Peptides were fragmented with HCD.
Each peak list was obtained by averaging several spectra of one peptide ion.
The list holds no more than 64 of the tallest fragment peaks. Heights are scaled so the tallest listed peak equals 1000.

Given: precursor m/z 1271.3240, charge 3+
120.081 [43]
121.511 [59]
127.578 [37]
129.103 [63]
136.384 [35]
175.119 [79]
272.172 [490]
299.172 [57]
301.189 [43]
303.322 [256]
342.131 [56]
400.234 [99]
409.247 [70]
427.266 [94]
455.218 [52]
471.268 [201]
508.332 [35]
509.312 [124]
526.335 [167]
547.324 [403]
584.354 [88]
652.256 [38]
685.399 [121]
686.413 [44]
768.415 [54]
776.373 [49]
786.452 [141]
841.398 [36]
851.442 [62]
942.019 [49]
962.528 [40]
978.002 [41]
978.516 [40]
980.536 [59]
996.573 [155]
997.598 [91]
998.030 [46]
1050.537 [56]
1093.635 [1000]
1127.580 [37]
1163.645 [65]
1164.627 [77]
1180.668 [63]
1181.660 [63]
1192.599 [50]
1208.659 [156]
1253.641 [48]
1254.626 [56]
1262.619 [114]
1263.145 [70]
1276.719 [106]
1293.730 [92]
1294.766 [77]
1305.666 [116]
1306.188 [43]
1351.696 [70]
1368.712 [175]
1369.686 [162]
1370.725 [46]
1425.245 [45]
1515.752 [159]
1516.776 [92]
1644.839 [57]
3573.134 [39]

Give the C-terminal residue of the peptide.
Arginine, i.e. R.

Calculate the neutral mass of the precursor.
Using (m/z − 1.00728) × 3, the mass is 3810.950 Da.

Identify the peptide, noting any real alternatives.
QGLKVPEDLSIIGFDNIDLTQFC(cam)DPPLTTIAQPR
Confidence in the match: 0.99

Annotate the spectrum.
120.081 [Imm-F], 175.119 [y1], 272.172 [y2], 299.172 [b3], 342.131 [int. PED], 400.234 [y3], 409.247 [b4-H2O], 427.266 [b4], 455.218 [int. PEDL], 471.268 [y4], 508.332 [b5-H2O], 509.312 [b5-NH3], 526.335 [b5], 547.324 [y10++], 584.354 [y5], 685.399 [y6], 686.413 [y6 iso1], 786.452 [y7], 962.528 [b9-H2O], 978.002 [b18++], 978.516 [b18++ iso1], 980.536 [b9], 996.573 [y9], 1050.537 [b10-NH3], 1093.635 [y10], 1163.645 [b11-NH3], 1180.668 [b11], 1181.660 [b11 iso1], 1208.659 [y11], 1276.719 [b12-NH3], 1293.730 [b12], 1351.696 [y12-NH3], 1368.712 [y12], 1515.752 [y13], 1516.776 [y13 iso1]

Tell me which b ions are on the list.
b3, b4, b5, b9, b11, b12 and b18.

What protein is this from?
HTH-type transcriptional repressor CytR (cytR, P0ACN7), residues 267 to 300.

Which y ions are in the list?
y1, y2, y3, y4, y5, y6, y7, y9, y10, y11, y12 and y13.

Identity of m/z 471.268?
mz=471.268; ion=y4; description=the last 4 residues (AQPR), charge 1+